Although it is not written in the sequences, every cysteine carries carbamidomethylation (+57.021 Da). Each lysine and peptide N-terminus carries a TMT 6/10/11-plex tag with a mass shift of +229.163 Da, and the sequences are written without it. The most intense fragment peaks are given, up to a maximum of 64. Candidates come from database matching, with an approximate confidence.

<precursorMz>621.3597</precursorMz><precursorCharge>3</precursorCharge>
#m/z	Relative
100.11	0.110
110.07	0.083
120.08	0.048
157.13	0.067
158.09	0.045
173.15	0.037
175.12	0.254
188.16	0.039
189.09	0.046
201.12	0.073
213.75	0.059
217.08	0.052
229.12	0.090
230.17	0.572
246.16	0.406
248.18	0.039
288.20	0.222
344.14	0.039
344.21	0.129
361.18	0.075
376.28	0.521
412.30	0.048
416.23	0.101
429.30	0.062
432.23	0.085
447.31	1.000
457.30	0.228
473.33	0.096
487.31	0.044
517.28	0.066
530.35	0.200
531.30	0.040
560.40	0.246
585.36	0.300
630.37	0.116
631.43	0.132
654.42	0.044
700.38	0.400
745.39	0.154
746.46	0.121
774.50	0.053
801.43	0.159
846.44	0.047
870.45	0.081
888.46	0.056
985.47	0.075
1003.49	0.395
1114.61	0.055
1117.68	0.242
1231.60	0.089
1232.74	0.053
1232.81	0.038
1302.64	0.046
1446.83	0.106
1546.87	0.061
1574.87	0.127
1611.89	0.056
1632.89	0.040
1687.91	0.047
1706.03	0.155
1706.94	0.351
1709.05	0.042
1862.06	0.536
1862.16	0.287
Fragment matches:
ion	m/z
y1 +R	175.12
y2 +I	288.20
y4 +KE	774.50
y7 +TIE	1117.68
y10 +TID	1446.83
b2 +AD	416.23
b3 +T	517.28
b4 +I	630.37
b5 +D	745.39
b6 +T	846.44
b10	1574.87
y1-NH3	158.09
a10	1546.87
precursor	1862.06
intact tag	230.17
Plausible peptides:
* ADTIDTIEKEIR, 99%
PTMs: only the fixed ones; Share of listed intensity explained: 28%; Bonds covered: 8 of 11; Protein match: Ubiquitin carboxyl-terminal hydrolase 15 (USP15, Q9Y4E8); Residues: 155-166; Protein's organism: Homo sapiens; Precursor neutral mass: 1861.057 Da; Stretches of unproven order: A1-D2, I7-E8, K9-E10

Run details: Organism(s): Homo sapiens. Sample conditions: material: esophageal biopsy; multiplexed: Barrett's esophagus, paired adjacent normal and non-Barrett's control biopsies. Proteins were digested with trypsin. The instrument used was Q Exactive HF-X. The peak lists were processed by MaxQuant, which moves fragments of known charge to their 1+ m/z.